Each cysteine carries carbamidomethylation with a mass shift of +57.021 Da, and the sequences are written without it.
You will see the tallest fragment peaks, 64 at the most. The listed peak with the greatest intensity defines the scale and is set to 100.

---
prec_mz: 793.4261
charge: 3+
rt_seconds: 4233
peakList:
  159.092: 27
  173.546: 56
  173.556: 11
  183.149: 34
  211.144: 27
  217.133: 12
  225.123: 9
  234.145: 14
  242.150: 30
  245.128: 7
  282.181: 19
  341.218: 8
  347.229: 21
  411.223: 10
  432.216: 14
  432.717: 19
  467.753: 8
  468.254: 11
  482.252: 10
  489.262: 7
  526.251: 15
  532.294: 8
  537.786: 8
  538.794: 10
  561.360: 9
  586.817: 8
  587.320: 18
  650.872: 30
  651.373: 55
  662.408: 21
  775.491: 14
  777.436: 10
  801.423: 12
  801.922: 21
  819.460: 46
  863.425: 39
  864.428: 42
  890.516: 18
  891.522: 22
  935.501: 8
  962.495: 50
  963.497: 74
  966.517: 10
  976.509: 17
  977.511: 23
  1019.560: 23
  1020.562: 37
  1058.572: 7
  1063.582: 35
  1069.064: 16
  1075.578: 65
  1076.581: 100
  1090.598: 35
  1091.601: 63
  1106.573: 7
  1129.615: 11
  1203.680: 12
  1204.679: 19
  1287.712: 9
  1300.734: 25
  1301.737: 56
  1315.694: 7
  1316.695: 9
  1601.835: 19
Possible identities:
1) LQVLWHPPASWPFPDIFSLK, probability 0.90
Mods: none | Elemental formula: C119H168N26O26 | Matched intensity: 19% | Backbone bonds with an ion: 7 of 19 | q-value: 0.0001 | Protein: Interleukin-27 subunit beta (Ebi3, O35228) | Residues the ladder does not order: L1-Q2, L4-H6, P7-S10, P12-F13, P14-F17, S18-K20
Matched peaks:
* 347.229 = y3
* 819.460 = y7
* 1063.582 = y9
* 532.294 = y9^2+
* 1601.835 = y14
* 801.423 = y14^2+
* 1069.064 = y18^2+
* 242.150 = b2
* 341.218 = b3
* 777.436 = b6
* 1129.615 = b10
* 1315.694 = b11
* 225.123 = b2-NH3
* 159.092 = W immonium
* 801.922 = y14^2+ isotope
* 1316.695 = b11 isotope
Probable co-eluting peptide: VPTAHLEDVLPLAEDITTILSK (3+), giving y2 234.145, y5 561.360, y6 662.408, y7 775.491, b8 863.425, y8 890.516, b9 962.495, y9 1019.560, b10 1075.578, y10 1090.598, y11 1203.680, y12 1300.734

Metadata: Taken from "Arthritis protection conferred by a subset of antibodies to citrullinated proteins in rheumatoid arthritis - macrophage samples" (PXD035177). This one is from Mus musculus. Sample conditions: material: macrophage protein extract; treatment: LPS stimulation overnight; dose: 500 ng/ml LPS; extract: immunoprecipitation with biotinylated monoclonal antibody. Proteins were digested with trypsin. MS/MS on Orbitrap Fusion Lumos, fragmentation by HCD.